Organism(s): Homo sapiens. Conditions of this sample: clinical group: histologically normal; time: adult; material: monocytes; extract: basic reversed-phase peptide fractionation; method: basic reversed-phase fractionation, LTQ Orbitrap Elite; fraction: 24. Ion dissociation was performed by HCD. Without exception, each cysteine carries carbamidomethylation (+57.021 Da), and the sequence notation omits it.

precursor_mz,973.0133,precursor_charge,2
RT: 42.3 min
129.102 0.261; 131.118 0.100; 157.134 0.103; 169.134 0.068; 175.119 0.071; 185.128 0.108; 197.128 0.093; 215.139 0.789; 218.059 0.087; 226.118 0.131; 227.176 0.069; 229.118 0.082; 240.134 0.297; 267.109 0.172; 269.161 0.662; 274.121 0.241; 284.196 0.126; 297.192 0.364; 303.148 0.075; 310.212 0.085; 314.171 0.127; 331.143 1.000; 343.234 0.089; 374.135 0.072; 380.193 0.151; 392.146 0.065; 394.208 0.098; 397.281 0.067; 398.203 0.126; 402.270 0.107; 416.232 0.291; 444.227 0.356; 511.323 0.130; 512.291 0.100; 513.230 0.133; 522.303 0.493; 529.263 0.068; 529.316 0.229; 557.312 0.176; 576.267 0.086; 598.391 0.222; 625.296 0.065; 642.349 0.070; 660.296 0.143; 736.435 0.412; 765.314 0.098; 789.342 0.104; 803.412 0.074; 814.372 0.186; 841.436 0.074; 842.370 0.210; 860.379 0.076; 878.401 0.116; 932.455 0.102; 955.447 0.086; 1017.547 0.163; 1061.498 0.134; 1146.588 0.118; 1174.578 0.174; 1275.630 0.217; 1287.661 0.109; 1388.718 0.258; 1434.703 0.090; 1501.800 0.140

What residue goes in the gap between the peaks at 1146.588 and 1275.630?
The separation is 129.042, consistent with glutamate (E) at residue mass 129.043.

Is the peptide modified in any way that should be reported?
No, none to report.

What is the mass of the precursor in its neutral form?
1944.012 Da; that is (m/z − 1.00728) times 2.

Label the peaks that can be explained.
215.139: y2 +PV | 343.234: y3 +K | 511.323: y5 +PA | 736.435: y8 +PGA | 1017.547: y11 +GSH | 1146.588: y12 +E | 1275.630: y13 +E | 1388.718: y14 +L | 1501.800: y15 +L | 274.121: b2 +LC | 331.143: b3 +G | 444.227: b4 +L | 557.312: b5 +L | 1434.703: b14 | 197.128: y2-H2O | 303.148: a3 | 416.232: a4 | 529.316: a5 | 226.118: internal PGA | 240.134: internal APA | 284.196: internal GLL | 297.192: internal PAK | 394.208: internal PGAPA | 397.281: internal GLLL | 522.303: internal PGAPAK

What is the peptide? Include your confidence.
LCGLLLEEGSHPGAPAKPV
Match probability: 0.99
Lower-ranked matches: -

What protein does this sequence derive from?
E3 ubiquitin-protein ligase TRIM65 (TRIM65, Q6PJ69), residues 283 to 301.

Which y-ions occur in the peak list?
y2, y3, y5, y8, y11, y12, y13, y14 and y15.